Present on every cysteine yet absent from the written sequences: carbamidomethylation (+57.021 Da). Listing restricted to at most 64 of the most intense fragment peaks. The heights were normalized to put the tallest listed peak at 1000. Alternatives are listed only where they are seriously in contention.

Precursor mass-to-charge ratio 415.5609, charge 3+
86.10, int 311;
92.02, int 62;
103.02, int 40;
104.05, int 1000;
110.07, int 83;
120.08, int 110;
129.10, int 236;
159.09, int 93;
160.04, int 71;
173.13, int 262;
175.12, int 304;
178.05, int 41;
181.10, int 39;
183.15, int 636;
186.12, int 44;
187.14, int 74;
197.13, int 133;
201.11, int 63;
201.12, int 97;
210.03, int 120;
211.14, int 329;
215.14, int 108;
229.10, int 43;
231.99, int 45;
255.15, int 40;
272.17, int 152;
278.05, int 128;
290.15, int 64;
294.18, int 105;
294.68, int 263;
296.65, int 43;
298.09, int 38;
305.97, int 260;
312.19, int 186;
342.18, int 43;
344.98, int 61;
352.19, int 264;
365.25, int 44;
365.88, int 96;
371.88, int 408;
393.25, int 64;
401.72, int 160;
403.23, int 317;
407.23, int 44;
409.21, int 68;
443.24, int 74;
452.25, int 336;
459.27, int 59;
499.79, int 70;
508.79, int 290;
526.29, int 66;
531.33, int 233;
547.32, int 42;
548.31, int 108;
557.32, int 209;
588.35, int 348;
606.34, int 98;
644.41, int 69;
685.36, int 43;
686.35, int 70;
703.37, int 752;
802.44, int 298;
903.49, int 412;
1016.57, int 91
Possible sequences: {"MPLTVN[Deamidated]GKLDR": "very high"}
Mods: deamidation on N6
Chemical formula: C53H93N15O17S
Precursor mass error: +1.1 ppm
Backbone bonds with an ion: 10 of 10
Protein match: Pyoverdine synthetase D (pvdD, Q9I182)
Species: Pseudomonas aeruginosa
Order not fixed by the main ion series: none
Fragment annotation: 86.10 [immonium L/I] | 104.05 [immonium M] | 173.13 [TV-28 internal] | 175.12 [y1] | 183.15 [PL-28 internal] | 186.12 [GK internal] | 187.14 [LT-28 internal] | 197.13 [LT-18 internal] | 201.11 [a2] | 201.12 [TV internal] | 211.14 [PL internal] | 215.14 [LT internal] | 229.10 [b2] | 290.15 [y2] | 294.18 [PLT-18 internal] | 294.68 [y5^2] | 312.19 [PLT internal] | 342.18 [b3] | 352.19 [y6^2] | 371.88 [y10^3] | 401.72 [y7^2] | 403.23 [y3] | 443.24 [y8-18^2] | 452.25 [y8^2] | 499.79 [y9-18^2] | 508.79 [y9^2] | 526.29 [PLTVN[Deamidated] internal] | 531.33 [y4] | 548.31 [y10-18^2] | 557.32 [y10^2] | 588.35 [y5] | 685.36 [y6-18] | 703.37 [y6] | 802.44 [y7] | 903.49 [y8] | 1016.57 [y9]

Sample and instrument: This one is from Pseudomonas aeruginosa PAO1. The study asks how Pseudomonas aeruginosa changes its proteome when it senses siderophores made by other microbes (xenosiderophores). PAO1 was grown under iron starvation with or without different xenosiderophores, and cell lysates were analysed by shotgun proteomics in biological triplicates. Sample conditions: strain: PAO1; material: cell lysate; medium: iron-starvation medium. Protein digestion was performed with trypsin. Instrument | Q Exactive.